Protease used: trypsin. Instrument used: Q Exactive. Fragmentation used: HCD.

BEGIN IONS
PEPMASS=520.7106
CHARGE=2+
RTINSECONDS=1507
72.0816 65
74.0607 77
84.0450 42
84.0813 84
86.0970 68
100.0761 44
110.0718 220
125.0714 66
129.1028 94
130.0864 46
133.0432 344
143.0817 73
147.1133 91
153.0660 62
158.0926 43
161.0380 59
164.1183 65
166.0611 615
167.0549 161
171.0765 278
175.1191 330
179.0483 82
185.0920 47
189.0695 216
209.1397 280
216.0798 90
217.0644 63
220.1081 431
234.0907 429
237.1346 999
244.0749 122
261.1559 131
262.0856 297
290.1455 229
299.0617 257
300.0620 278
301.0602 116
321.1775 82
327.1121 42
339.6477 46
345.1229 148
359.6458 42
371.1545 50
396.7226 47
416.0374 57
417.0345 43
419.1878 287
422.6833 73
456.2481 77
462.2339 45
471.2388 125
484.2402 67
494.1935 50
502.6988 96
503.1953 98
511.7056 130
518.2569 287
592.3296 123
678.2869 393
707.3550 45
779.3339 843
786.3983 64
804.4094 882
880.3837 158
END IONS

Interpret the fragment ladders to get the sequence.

The precursor ion at m/z 520.7106 carries charge 2+, so its neutral mass is 1039.407 Da.

The y series is read from the C-terminus and starts from water plus a proton (19.018):
y1 175.1191: +156.1013 = R
y2 290.1455: +115.0264 = D
y3 419.1878: +129.0423 = E
y4 518.2569: +99.0691 = V
y5 678.2869: +160.0300 = C(+57.02)
y6 779.3339: +101.0470 = T
y7 880.3837: +101.0498 = T
Step from the final y ion to the whole peptide (MH+): 160.03 = C(+57.02)

Assigned peptide C(+57.02)TTC(+57.02)VEDR, theoretical mass 1039.406 Da.

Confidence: very strong
Fragment assignments: 175.12 y1 | 290.15 y2 | 419.19 y3 | 518.26 y4 | 678.29 y5 | 339.65 y5++ | 779.33 y6 | 880.38 y7 | 262.09 b2 | 158.09 y1-NH3 | 244.07 b2-H2O | 345.12 b3-H2O | 133.04 a1 | 234.09 a2 | 511.71 precursor-H2O++ | 72.08 imm V | 74.06 imm T | 84.05 imm E-H2O